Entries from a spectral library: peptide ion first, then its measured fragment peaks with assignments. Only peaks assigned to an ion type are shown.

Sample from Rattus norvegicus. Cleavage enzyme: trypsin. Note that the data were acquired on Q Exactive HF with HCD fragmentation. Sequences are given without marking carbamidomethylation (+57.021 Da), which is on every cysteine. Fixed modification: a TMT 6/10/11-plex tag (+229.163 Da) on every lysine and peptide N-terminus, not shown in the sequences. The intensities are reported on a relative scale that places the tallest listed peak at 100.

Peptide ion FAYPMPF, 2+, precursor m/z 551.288
104.053	3	imm. M
120.081	31	imm. F
136.076	11	imm. Y
166.086	5	y(1)
230.170	20	tag ion
263.139	100	y(2)
349.245	5	a(1)
377.235	11	b(1)
420.281	6	a(2)
448.276	28	b(2)
583.346	9	a(3)
611.339	77	b(3)
708.395	15	b(4)
811.443	12	a(5)
839.431	22	b(5)
Match confidence: 98%

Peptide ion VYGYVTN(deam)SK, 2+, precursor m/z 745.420
136.076	12	imm. Y
230.171	94	tag ion
301.243	19	a(1)
329.239	40	b(1)
376.276	65	y(1)
463.308	100	y(2)
492.305	24	b(2)
549.323	10	b(3)
578.336	18	y(3)
679.386	15	y(4)
712.387	19	b(4)
811.450	12	b(5)
1027.535	41	b(7)
1161.600	19	y(8)
Match confidence: 99%

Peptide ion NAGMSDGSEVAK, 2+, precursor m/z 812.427
230.171	83	tag ion
316.219	9	a(1)
344.214	55	b(1)
376.276	64	y(1)
387.255	13	a(2)
415.250	39	b(2)
447.314	45	y(2)
472.272	22	b(3)
546.383	27	y(3)
575.318	10	a(4)
603.313	27	b(4)
675.425	9	y(4)
690.349	11	b(5)
762.459	9	y(5)
803.422	28	p-H2O^2
803.916	57	p-NH3^2
805.372	100	b(6)
819.479	97	y(6)
917.479	4	y(7)-NH3
934.500	12	y(7)
1021.540	22	y(8)
1078.469	27	b(9)
1152.583	5	y(9)
1177.543	21	b(10)
1209.605	21	y(10)
1248.570	17	b(11)
1280.649	23	y(11)
Match confidence: 99%